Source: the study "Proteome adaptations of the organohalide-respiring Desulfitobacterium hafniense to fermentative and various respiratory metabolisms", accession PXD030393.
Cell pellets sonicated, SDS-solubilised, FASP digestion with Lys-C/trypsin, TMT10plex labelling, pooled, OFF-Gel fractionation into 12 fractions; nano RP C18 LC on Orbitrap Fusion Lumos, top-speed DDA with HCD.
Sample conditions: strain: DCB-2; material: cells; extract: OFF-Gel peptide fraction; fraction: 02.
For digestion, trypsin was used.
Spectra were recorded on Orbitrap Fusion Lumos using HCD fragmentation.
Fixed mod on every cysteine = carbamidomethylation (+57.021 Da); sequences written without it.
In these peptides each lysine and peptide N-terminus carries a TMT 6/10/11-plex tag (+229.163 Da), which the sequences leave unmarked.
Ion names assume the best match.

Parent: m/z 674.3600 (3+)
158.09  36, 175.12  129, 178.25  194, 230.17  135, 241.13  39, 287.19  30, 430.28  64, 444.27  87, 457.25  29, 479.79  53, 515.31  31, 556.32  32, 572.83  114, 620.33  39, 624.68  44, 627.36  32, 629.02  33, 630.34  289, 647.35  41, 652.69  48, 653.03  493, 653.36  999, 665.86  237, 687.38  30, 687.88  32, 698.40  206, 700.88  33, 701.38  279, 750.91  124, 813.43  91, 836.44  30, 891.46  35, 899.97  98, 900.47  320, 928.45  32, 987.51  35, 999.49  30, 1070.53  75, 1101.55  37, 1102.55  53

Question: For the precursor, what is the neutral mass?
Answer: 2020.058 Da [(m/z − 1.00728) × 3].

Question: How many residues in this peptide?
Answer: The peptide is 15 residues long.

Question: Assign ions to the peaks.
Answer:
y1-NH3 158.09
y1 175.12
cleaved tag 230.17
b1 287.19
b4++ 444.27
y4-CH4SO 457.25
b5++ 479.79
b6++ 515.31
y5-CH4SO 556.32
b7++ 572.83
y6-CH4SO 627.36
b8++ 630.34
precursor-CH4SO+++ 653.03
precursor-CH4SO+++ M+1 653.36
b9++ 665.86
y7-CH4SO 698.40
b10++ 701.38
b11++ 750.91
y8-CH4SO 813.43
y9-CH4SO 928.45
y10-CH4SO 999.49
y11-CH4SO 1070.53

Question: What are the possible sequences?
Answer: GNKEAADDAAVQAM(ox)R (high)

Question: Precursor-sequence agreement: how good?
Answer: The error is +8.3 ppm, given a calculated m/z of 674.3544.